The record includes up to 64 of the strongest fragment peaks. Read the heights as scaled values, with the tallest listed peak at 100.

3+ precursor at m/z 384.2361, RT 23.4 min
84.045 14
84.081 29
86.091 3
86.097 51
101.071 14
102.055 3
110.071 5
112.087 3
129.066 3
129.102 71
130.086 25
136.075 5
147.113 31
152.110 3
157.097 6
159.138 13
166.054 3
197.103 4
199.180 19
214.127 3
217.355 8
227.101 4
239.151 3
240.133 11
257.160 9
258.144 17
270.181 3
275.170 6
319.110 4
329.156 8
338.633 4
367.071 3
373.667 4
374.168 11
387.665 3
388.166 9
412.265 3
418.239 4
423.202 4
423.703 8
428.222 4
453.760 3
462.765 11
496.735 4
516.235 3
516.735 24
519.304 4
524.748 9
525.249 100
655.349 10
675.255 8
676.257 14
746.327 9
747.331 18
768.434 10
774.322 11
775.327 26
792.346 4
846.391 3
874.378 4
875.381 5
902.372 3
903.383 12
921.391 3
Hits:
* IIGVINEHKK [0.99]
PTMs: none | Molecular formula: C52H91N15O14 | Mass error: -0.5 ppm | Matched intensity: 39% | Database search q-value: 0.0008 | Source protein: ATP-dependent RNA helicase DHX29 (Dhx29, Q6PGC1) | Taxon: Mus musculus
Fragment annotation:
- 147.113: y1
- 412.265: y3
- 655.349: y5
- 768.434: y6
- 462.765: y8^2
- 519.304: y9^2
- 129.102: y1-H2O
- 130.086: y1-NH3
- 453.760: y8-H2O^2
- 199.180: a2
- 270.181: internal IGV
- 84.045: imm. E-H2O
- 84.081: imm. K-NH3
- 86.097: imm. L/I
- 102.055: imm. E
- 110.071: imm. H

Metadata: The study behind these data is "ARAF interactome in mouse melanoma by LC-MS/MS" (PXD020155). The biological material was derived from Mus musculus. Experimental condition: strain: NRAS-mutated mouse melanoma cells; material: cultured melanoma cells; medium: HAM F-12 with 10% fetal bovine serum; extract: anti-ARAF immunoprecipitation, on-bead tryptic digest. Cleavage enzyme: trypsin. Fragmentation by HCD; spectra measured on Q Exactive HF-X.